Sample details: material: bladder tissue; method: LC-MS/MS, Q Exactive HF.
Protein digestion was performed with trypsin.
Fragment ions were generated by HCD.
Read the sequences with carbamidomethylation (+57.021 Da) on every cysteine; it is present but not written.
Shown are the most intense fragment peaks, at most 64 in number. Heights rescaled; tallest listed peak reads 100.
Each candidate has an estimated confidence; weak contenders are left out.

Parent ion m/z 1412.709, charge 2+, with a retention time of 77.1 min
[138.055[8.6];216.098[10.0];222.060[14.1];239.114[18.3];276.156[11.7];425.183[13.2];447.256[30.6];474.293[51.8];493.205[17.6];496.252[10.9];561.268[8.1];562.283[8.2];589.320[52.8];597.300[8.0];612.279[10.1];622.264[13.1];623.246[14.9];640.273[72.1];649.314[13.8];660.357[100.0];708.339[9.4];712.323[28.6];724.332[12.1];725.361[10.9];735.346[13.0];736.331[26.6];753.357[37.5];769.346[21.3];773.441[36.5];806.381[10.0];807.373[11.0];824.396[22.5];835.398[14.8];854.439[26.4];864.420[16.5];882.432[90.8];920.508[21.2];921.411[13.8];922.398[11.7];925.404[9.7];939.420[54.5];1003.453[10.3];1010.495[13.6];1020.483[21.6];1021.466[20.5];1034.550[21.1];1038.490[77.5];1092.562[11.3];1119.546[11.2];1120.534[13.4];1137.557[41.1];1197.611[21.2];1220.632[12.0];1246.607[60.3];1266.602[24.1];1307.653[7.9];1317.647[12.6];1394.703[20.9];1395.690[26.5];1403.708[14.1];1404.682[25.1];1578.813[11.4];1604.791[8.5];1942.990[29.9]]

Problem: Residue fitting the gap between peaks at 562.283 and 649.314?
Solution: Observed difference: 87.031. Matching residue: serine (S). Residue mass: 87.032.

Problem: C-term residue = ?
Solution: It is lysine (K).

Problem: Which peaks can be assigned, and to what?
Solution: 447.26 = y4; 562.28 = y5; 649.31 = y6; 835.40 = y7; 1246.61 = y12; 1317.65 = y13; 1404.68 = y14; 1604.79 = y16; 1942.99 = y19; 239.11 = b2; 496.25 = b5; 597.30 = b6; 712.32 = b7; 769.35 = b8; 882.43 = b9; 1092.56 = b11; 1220.63 = b12; 1307.65 = b13; 1578.81 = b16; 864.42 = b9-18; 854.44 = a9; 1403.71 = precursor-18(2+)

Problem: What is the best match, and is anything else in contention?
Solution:
- THSGLTDGIPLQSISAPGSGIWSDGKDK (98%)

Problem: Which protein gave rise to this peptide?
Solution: CCR4-NOT transcription complex subunit 1 (CNOT1, A5YKK6), residues 300 to 327.

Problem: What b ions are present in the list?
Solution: b2, b5, b6, b7, b8, b9, b11, b12, b13 and b16.